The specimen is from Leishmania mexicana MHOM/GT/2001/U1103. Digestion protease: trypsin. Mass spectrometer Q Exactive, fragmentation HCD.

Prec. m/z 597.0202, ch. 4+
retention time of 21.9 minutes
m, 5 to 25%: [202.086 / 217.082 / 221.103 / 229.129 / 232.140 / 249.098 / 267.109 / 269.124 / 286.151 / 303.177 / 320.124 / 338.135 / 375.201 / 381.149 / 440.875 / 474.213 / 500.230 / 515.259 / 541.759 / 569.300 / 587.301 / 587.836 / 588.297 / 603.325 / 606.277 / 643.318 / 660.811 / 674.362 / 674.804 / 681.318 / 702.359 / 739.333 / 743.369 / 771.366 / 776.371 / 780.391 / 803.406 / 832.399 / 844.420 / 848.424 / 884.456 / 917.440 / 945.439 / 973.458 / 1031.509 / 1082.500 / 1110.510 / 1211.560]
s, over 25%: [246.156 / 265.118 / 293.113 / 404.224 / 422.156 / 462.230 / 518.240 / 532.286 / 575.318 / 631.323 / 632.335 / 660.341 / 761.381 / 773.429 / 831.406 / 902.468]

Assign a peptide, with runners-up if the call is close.
ERMTIAENHEHEM[+15.9949]EGLSEAR (0.99)

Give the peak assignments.
m/z 462.230: y4
m/z 246.156: y2
m/z 632.335: y6
m/z 518.240: b4
m/z 761.381: y7
m/z 631.323: b5
m/z 831.406: b7
m/z 575.318: y5
m/z 945.439: b8
m/z 702.359: b6
m/z 674.804: b11 2+
m/z 267.109: int. HE
m/z 1211.560: b10
m/z 603.325: a5
m/z 375.201: y3
m/z 844.420: y8-CH4SO
m/z 743.369: y7-H2O
m/z 229.129: y2-NH3
m/z 606.277: b10 2+
m/z 1082.500: b9
m/z 674.362: a6
m/z 381.149: int. ENH
m/z 973.458: y9-CH4SO
m/z 249.098: int. HE-H2O
m/z 1110.510: y10-CH4SO
m/z 739.333: b12 2+
m/z 500.230: b4-H2O
m/z 217.082: int. SE
m/z 269.124: b2-NH3
m/z 286.151: b2
m/z 803.406: a7
m/z 541.759: b9 2+
Probably co-isolated: YEELQQTAGR, 2+, precursor 597.79. Ions: y2 232.140, b2 293.113, y3 303.177, y4 404.224, b3 422.156, y5 532.286, y6 660.341, y7 773.429, y8 902.468, y9 1031.509